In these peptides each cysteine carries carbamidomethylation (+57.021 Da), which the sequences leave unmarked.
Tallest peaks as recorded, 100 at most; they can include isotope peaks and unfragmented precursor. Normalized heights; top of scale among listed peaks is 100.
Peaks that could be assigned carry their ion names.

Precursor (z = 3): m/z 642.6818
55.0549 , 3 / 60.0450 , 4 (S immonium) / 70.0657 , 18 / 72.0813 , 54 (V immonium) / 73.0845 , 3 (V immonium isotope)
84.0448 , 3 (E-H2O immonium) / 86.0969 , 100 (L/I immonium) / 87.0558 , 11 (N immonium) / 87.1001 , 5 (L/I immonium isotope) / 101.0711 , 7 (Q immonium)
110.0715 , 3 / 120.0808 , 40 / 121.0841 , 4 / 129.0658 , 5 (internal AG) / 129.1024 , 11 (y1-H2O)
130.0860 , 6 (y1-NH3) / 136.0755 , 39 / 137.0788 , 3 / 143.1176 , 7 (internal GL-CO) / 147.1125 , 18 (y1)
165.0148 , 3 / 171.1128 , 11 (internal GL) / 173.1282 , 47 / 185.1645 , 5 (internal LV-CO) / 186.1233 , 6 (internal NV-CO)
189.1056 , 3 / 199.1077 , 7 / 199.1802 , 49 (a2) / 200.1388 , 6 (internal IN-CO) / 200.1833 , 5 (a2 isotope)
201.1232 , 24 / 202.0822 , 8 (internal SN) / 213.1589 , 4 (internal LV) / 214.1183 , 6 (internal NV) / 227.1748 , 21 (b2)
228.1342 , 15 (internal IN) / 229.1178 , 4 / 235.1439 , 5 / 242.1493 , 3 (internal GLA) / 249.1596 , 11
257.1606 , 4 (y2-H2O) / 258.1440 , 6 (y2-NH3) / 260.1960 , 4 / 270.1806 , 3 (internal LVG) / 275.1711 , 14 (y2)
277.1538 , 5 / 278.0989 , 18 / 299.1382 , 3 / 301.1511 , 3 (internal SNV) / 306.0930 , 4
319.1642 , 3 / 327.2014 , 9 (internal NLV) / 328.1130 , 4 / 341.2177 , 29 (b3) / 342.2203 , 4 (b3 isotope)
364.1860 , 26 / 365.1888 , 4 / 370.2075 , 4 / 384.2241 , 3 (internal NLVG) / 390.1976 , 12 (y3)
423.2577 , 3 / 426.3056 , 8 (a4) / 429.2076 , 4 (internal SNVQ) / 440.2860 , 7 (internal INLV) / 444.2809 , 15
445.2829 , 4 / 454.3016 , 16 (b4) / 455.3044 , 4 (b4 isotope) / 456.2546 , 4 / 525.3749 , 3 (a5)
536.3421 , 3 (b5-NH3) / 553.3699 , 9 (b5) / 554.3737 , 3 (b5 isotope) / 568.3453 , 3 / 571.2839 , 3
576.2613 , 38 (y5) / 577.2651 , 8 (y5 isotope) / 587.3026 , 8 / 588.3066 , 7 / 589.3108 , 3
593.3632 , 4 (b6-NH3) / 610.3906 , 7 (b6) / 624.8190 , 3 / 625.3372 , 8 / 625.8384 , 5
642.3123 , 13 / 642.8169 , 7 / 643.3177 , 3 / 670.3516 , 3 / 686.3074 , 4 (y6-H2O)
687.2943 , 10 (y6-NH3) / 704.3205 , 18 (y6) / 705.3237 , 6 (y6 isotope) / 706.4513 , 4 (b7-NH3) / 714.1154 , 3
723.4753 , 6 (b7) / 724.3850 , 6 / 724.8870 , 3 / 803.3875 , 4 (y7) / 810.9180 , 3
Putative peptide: LINLVGLAGASNVQGEDQK (very strong)
Error: +0.9 ppm; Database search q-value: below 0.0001; Species: Cryptococcus neoformans; Order not fixed by the main ion series: A8-N12, G15-E16

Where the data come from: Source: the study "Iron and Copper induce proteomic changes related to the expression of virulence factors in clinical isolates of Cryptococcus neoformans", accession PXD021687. The analysed material came from Cryptococcus neoformans VNI. Recorded for this sample: strain: clinical isolate 2807 (VNI); material: cytoplasmic protein extract of yeast cells; medium: minimal medium. The enzyme used for digestion was trypsin. Instrument for these spectra: Q Exactive HF.